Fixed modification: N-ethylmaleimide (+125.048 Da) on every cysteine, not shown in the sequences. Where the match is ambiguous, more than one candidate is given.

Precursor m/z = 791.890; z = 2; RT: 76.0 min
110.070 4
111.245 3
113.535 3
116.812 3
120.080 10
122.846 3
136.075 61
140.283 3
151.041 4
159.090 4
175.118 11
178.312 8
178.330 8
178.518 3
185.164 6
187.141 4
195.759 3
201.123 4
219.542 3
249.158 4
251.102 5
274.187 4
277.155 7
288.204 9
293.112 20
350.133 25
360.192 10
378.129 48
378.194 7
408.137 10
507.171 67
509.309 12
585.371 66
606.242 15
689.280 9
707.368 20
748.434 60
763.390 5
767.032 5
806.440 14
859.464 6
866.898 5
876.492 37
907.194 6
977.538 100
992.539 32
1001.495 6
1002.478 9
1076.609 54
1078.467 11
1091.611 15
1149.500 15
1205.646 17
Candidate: (ac)-GDYEVTQYPSLLR
Confidence in the match: firm
Could also be: none in contention
Explained intensity: 70%
Backbone bonds with an ion: 8 of 12
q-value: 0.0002
Measured neutral mass: 1581.765 Da
Explained peaks:
| m/z | ion |
|---|---|
| 977.54 | y8 |
| 507.17 | b4 |
| 585.37 | y5 |
| 136.08 | Imm-Y |
| 748.43 | y6 |
| 1076.61 | y9 |
| 378.13 | b3 |
| 876.49 | y7 |
| 350.13 | a3 |
| 293.11 | internal YE |
| 1205.65 | y10 |
| 606.24 | b5 |
| 175.12 | y1 |
| 408.14 | internal DYE |
| 689.28 | b6-18 |
| 288.20 | y2 |
| 859.46 | y7-17 |
| 201.12 | internal VT |

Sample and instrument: Species in the dataset: Yarrowia lipolytica and Rhodotorula toruloides. Sample details: strain: IFO0880; material: cells; method: label-free data-dependent acquisition, Orbitrap Fusion Lumos. Proteins were subjected to digestion with trypsin. Which fragmentation method? HCD.